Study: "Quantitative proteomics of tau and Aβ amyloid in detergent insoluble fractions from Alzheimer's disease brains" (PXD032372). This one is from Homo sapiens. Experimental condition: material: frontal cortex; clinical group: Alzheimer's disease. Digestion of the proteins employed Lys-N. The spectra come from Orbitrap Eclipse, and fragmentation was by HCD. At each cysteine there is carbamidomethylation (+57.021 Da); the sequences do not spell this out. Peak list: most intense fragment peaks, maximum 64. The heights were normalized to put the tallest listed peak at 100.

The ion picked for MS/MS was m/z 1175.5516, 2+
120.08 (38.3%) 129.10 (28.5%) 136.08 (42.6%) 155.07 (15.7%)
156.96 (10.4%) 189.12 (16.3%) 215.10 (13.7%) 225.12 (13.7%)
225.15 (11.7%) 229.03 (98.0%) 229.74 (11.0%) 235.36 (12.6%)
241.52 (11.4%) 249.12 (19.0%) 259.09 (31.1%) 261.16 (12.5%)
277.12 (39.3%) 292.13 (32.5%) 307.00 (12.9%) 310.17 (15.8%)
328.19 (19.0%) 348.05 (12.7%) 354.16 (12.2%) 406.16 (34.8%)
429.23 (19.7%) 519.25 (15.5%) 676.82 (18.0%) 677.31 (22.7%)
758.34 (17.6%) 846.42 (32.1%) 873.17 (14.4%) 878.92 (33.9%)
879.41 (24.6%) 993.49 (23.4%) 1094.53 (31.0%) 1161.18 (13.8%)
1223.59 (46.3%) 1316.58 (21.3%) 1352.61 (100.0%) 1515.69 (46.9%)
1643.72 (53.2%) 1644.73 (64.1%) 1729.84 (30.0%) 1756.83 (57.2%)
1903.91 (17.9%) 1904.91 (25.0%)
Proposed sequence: (+42.01)-ATITCTRFTEEYQLFEELG (confidence 99%)
Chemical formula: C104H156N24O36S; Error: +2.2 ppm; Explained intensity: 71%; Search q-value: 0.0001; Source protein: Calcium/calmodulin-dependent protein kinase type II subunit alpha (CAMK2A, Q9UQM7); Location: 2-20; Protein's organism: Homo sapiens
Ions assigned: 189.12 y2; 215.10 b2; 328.19 b3; 429.23 b4; 846.42 b7; 993.49 b8; 1094.53 b9; 1223.59 b10; 1352.61 b11; 676.82 b11 2+; 1515.69 b12; 758.34 b12 2+; 1643.72 b13; 1756.83 b14; 878.92 b14 2+; 1903.91 b15; 310.17 b3-H2O; 249.12 int FT; 259.09 int EE; 261.16 int LF; 277.12 int FE; 292.13 int YQ; 406.16 int FEE; 519.25 int LFEE; 120.08 F immonium; 136.08 Y immonium; 1644.73 b13 isotope; 1904.91 b15 isotope